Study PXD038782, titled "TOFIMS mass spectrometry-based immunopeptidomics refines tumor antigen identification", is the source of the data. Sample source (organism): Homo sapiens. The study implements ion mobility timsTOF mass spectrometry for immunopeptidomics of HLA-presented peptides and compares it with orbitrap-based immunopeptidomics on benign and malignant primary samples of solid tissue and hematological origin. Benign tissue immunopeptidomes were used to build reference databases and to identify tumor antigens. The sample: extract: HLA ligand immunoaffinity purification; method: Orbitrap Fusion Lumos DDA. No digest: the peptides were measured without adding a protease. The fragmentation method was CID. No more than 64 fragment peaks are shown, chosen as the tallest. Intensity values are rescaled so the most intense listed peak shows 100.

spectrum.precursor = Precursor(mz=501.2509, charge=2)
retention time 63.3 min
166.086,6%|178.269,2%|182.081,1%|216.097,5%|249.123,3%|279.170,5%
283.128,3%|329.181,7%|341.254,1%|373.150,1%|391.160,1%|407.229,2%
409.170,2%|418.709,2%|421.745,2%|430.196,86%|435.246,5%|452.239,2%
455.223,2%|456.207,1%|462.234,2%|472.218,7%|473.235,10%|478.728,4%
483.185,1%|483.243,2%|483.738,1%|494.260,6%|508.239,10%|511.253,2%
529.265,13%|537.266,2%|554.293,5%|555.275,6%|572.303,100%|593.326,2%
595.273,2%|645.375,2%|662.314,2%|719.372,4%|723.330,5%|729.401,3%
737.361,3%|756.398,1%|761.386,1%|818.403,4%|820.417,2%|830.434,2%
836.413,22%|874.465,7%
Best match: SYGTVSQIF
Conf.: 99%
Modified residues: none
Molecular formula: C46H68N10O15
Theoretical neutral mass: 1000.4866 Da
Precursor mass error: +0.7 ppm
Matched intensity: 18%
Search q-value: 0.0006
Source protein: C-type lectin domain family 5 member A (CLEC5A, Q9NY25)
Organism: Homo sapiens
Order taken from the database: S1-T4
Peaks accounted for:
836.413 → b8
508.239 → b5
166.086 → y1
494.260 → y4
279.170 → y2
723.330 → b7
818.403 → b8-H2O
407.229 → y3
595.273 → b6
409.170 → b4
593.326 → y5
391.160 → b4-H2O
Probable co-eluting peptide: GTSNLVFTY (2+, m/z 501.25): y1 182.081, y2 283.128, y3 430.196, b5 473.235, y4 529.265, b6 572.303, b7 719.372, b8 820.417